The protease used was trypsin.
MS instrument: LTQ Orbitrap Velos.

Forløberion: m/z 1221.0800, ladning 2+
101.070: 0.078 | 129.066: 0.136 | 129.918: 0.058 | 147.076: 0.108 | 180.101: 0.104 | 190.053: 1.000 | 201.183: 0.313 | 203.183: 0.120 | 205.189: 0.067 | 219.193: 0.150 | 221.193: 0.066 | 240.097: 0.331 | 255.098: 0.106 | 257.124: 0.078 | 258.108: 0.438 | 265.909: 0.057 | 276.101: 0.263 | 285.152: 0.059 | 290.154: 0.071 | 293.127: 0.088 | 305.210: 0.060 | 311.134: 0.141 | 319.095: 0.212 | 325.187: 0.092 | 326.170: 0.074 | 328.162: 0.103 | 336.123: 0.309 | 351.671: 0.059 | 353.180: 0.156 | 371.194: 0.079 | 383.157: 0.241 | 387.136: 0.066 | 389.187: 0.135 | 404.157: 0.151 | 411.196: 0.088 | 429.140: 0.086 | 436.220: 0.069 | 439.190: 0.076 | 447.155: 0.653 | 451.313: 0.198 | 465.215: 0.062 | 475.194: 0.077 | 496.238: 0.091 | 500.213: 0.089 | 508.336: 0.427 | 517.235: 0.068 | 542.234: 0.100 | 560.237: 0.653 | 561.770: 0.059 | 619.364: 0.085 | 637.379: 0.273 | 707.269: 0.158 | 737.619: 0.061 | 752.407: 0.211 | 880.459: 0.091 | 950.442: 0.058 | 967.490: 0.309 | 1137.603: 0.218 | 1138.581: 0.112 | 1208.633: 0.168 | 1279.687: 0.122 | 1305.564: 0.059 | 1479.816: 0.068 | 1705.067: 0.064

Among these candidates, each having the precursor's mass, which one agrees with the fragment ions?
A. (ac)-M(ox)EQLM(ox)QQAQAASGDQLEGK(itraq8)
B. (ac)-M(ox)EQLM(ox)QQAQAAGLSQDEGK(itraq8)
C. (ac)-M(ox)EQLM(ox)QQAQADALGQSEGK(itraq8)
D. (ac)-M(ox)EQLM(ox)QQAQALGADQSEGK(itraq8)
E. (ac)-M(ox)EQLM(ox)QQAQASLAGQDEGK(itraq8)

B = (ac)-M(ox)EQLM(ox)QQAQAAGLSQDEGK(itraq8).

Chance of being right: 99%
Ion assignments:
- y1, 451.313
- y2, 508.336
- y3, 637.379
- y4, 752.407
- y5, 880.459
- y6, 967.490
- y8, 1137.603
- y9, 1208.633
- y10, 1279.687
- b1, 190.053
- b2, 319.095
- b3, 447.155
- b4, 560.237
- b5, 707.269
- y3-H2O, 619.364
- b2-CH4SO, 255.098
- b3-CH4SO, 383.157
- b3-H2O, 429.140
- b4-CH4SO, 496.238
- b4-H2O, 542.234
- int(AG), 129.066
- int(EQ-H2O), 240.097
- int(QQ), 257.124
- int(EQ), 258.108
- int(M(ox)Q), 276.101
- int(QQA), 328.162
- int(EQL-H2O), 353.180
- int(EQL), 371.194
- int(QLM(ox)), 389.187
- int(M(ox)QQ), 404.157
- int(M(ox)QQA), 475.194
- imm(Q), 101.070
- tag ion, 305.210